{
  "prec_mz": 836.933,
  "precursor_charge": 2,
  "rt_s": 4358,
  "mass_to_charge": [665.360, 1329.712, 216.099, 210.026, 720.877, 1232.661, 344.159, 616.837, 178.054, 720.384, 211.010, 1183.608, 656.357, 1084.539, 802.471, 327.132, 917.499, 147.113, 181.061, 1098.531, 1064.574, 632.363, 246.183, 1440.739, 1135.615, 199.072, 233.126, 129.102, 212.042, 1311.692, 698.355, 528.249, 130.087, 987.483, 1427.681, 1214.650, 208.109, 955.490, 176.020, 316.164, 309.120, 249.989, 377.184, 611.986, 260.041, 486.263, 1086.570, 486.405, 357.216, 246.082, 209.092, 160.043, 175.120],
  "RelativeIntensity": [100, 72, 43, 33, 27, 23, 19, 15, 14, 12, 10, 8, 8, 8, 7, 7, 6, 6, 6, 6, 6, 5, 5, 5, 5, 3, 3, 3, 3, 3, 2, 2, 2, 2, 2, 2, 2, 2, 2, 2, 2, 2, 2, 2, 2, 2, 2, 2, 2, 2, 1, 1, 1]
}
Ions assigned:
y1 +K: 147.113
y2 +V: 246.183
y5 +KEE: 632.363
y7 +AV: 802.471
y8 +D: 917.499
y9 +F: 1064.574
y10 +A: 1135.615
y11 +P: 1232.661
y11^2: 616.837
y12 +P: 1329.712
y12^2: 665.360
b2 +SQ: 216.099
b3 +Q: 344.159
b13: 1427.681
y1-H2O: 129.102
y1-NH3: 130.087
y3-H2O: 357.216
y4-H2O: 486.263
y11-H2O: 1214.650
y12-H2O: 1311.692
y12-H2O^2: 656.357
y13-NH3: 1440.739
y13-H2O^2: 720.384
y13-NH3^2: 720.877
b2-NH3: 199.072
b3-NH3: 327.132
a3: 316.164
internal PPAFD: 528.249
Candidates:
1. SQQPPAFDAVKEEVK, 99%
Matched intensity: 77%
Bond coverage: 10 of 14
Residues the ladder does not order: S1-Q2, A9-V10, K11-E13

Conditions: enzyme=trypsin. Measured on Q Exactive.